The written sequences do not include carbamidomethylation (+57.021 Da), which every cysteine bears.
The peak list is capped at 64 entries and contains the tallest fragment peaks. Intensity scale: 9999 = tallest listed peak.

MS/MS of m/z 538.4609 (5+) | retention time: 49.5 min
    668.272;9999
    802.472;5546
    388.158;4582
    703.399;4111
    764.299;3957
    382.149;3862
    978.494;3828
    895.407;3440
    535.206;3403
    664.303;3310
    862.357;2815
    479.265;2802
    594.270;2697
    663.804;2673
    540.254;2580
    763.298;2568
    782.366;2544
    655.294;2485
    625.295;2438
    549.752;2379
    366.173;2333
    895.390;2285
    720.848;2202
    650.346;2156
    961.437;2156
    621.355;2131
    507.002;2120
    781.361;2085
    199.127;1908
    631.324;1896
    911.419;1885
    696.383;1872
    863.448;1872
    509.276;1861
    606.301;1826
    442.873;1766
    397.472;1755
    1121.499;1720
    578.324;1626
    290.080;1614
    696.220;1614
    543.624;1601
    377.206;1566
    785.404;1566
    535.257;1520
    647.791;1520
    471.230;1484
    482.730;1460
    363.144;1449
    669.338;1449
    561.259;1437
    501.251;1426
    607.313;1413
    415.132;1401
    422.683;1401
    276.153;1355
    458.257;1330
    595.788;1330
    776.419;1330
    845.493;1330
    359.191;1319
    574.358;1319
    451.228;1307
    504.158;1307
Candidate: HMHENNVVHLDLKPENIMCETK, probability 0.99
PTMs: only the fixed ones
Mass error: +2.3 ppm
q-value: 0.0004
Interpreted peaks: 668.27 y5, 388.16 b3-H2O, 382.15 b6++, 895.41 y7, 535.21 b4, 664.30 b11++ isotope, 862.36 b7, 479.27 internal HLDL, 663.80 b11++, 763.30 b6, 655.29 b11-NH3++, 625.30 y10++, 549.75 b9++, 961.44 b8, 781.36 y6, 606.30 b10++, 442.87 b11+++, 1121.50 y9, 377.21 y3, 561.26 y9++, 422.68 b7-H2O++, 359.19 y3-H2O

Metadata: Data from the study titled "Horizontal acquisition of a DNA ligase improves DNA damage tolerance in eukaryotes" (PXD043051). The sample was prepared from Adineta vaga. Recorded for this sample: material: whole animal soluble protein extract. The enzyme used for digestion was trypsin. Measurements were performed with timsTOF Pro as the instrument.